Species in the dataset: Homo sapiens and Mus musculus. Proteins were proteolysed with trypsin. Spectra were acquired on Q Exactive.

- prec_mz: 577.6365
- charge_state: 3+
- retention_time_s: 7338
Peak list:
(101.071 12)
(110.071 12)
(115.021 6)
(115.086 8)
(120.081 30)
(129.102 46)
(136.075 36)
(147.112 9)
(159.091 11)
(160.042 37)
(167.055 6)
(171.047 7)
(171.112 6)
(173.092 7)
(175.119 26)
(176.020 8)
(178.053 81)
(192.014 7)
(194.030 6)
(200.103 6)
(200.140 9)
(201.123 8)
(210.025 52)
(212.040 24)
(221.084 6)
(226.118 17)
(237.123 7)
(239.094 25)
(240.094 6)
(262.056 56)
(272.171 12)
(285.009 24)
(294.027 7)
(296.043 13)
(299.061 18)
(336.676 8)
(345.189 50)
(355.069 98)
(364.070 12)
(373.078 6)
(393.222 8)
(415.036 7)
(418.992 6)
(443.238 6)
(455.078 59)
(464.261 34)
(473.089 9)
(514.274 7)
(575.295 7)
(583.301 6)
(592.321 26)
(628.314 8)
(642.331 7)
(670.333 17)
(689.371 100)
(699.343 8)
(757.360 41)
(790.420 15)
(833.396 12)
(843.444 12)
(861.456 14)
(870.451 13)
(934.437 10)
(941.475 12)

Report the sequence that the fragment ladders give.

The precursor's neutral mass is 1729.888 Da, given m/z 577.6365 and charge 3+.

From the C-terminus, the y series, with water plus one proton (19.018) as its origin:
y1 175.119: +156.101 = R
y3 393.222: +218.103 = perhaps A + F (order unknown)
y4 464.261: +71.039 = A
y5 592.321: +128.060 = Q
y6 689.371: +97.050 = P
y7 790.420: +101.049 = T
y8 861.456: +71.036 = A
Subtracting the last y ion from MH+: 869.44 = a gap of unknown composition

With a proton (1.007) as the starting point, the b ladder from the N-terminus reads:
b ion 443.238: +442.231 = a gap of unknown composition
b ion 514.274: +71.036 = A
b ion 642.331: +128.057 = Q
b ion 757.360: +115.029 = D
b ion 870.451: +113.091 = L/I
b ion 941.475: +71.024 = A

Partial sequence: <442.231>AQDLATPQA<218.103>R. L stands for leucine or isoleucine, which have the same mass.

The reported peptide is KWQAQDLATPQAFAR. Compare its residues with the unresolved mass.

The gap of 442.231 is KWQ, calculated 442.233.
The gap of 218.103 is FA, calculated 218.106.
The peptide's calculated mass is 1729.890 Da.

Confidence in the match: 0.99
Explained peaks: 101.071 [immonium Q] | 120.081 [immonium F] | 159.091 [immonium W] | 175.119 [y1] | 336.676 [y6-NH3²⁺] | 345.189 [y6²⁺] | 393.222 [y3] | 443.238 [b3] | 464.261 [y4] | 514.274 [b4] | 575.295 [y5-NH3] | 592.321 [y5] | 642.331 [b5] | 689.371 [y6] | 757.360 [b6] | 790.420 [y7] | 843.444 [y8-H2O] | 861.456 [y8] | 870.451 [b7] | 941.475 [b8]